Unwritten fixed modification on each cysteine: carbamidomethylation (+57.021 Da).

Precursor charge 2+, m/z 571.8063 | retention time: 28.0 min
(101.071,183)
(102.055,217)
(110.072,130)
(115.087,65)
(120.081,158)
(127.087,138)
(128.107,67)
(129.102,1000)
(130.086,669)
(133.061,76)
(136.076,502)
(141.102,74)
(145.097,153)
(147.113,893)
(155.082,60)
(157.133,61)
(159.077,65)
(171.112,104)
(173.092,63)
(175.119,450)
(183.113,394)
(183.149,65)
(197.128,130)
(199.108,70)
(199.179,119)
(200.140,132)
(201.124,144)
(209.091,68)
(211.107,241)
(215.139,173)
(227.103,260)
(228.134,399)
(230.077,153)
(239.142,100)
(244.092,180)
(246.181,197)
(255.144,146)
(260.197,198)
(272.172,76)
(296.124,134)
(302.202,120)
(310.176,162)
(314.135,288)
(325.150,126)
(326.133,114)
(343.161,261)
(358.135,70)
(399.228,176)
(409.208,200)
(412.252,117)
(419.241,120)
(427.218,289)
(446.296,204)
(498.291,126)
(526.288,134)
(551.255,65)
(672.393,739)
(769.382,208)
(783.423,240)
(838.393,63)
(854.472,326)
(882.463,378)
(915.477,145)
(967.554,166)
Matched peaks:
y1	147.113
y2	246.181
y4	446.296
y6	672.393
y8	915.477
b2	228.134
b3	343.161
y1-H2O	129.102
y1-NH3	130.086
y7-NH3	783.423
b2-NH3	211.107
b3-H2O	325.150
b3-NH3	326.133
a2	200.140
int. PES-H2O	296.124
int. PES	314.135
int. NDQ	358.135
int. PESL	427.218
int. PESLV	526.288
imm. Q	101.071
imm. E	102.055
Top hit: LNDQPESLVK, near certain
PTMs: none | Monoisotopic mass: 1141.5979 Da | Precursor mass error: +0.1 ppm | Protein's organism: Phaeodactylum tricornutum | Observed mass: 1141.598 Da | Order not fixed by the main ion series: L1-N2, P5-E6, S7-L8

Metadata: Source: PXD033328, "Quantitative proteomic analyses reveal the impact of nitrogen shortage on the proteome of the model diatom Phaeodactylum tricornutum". Sample source (organism): Phaeodactylum tricornutum. Recorded for this sample: strain: Pt1 CCMP2561; material: cells; time: 7 days. Enzyme used for proteolysis: trypsin. The instrument was Q Exactive HF, and the fragmentation method was HCD.